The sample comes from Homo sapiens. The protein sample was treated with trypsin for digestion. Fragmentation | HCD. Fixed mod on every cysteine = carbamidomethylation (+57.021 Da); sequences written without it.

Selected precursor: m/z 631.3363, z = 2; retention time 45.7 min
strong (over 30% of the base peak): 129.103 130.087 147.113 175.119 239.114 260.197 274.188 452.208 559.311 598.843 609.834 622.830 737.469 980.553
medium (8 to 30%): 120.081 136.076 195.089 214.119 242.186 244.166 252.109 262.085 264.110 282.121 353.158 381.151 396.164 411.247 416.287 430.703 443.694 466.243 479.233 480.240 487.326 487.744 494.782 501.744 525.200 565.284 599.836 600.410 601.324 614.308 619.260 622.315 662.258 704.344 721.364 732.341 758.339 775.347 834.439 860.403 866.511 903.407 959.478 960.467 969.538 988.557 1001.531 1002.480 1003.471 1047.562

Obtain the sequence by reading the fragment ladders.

Precursor m/z = 631.3363, charge = 2+, neutral mass = 1260.658 Da.

The y series is read from the C-terminus and starts from water plus a proton (19.018):
y1 147.113: +128.095 = K
y2 260.197: +113.084 = L/I
y? 416.287: +156.090 = a gap that could be R, or G + V
y? 487.326: +71.039 = A
y? 600.410: +113.084 = L/I
y? 737.469: +137.059 = H
y? 866.511: +129.042 = E
y? 980.553: +114.042 = N
Taking the last y ion from MH+ leaves 281.11 = residues left unassigned

Series: b; read from: N-terminus; start: a proton (1.007):
b? 282.121: +281.114 = residues left unassigned
b? 396.164: +114.043 = N
b? 662.258: +266.094 = a gap that could be E + H
b? 775.347: +113.089 = L/I
b? 903.407: +128.060 = a gap that could be Q, or A + G
b? 1002.480: +99.073 = V
Final b -> MH+ less water: 241.17 = a gap that could be K + L/I

From b 903.407, y 416.287 and the neutral mass: 57.02 = G

That gives {281.114}NEHLAGVLK; these steps do not settle the rest. I and L are not distinguished.

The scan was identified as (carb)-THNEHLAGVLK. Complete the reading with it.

281.114: (carb)-TH, 281.112 by calculation
Its calculated mass is 1260.657 Da, and the precursor gives 1260.658.

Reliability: 0.99
Peak assignments: 147.11 [y1 +K], 260.20 [y2 +L], 416.29 [y4 +GV], 487.33 [y5 +A], 244.17 [y5^2], 600.41 [y6 +L], 737.47 [y7 +H], 866.51 [y8 +E], 980.55 [y9 +N], 559.31 [y10^2 +H], 282.12 [b2 +(carb)-TH], 396.16 [b3 +N], 662.26 [b5 +EH], 775.35 [b6 +L], 903.41 [b8 +AG], 452.21 [b8^2], 1002.48 [b9 +V], 501.74 [b9^2], 129.10 [y1-H2O], 130.09 [y1-NH3], 242.19 [y2-H2O], 264.11 [b2-H2O], 443.69 [b8-NH3^2], 622.83 [precursor-NH3^2], 252.11 [internal HN], 381.15 [internal HNE]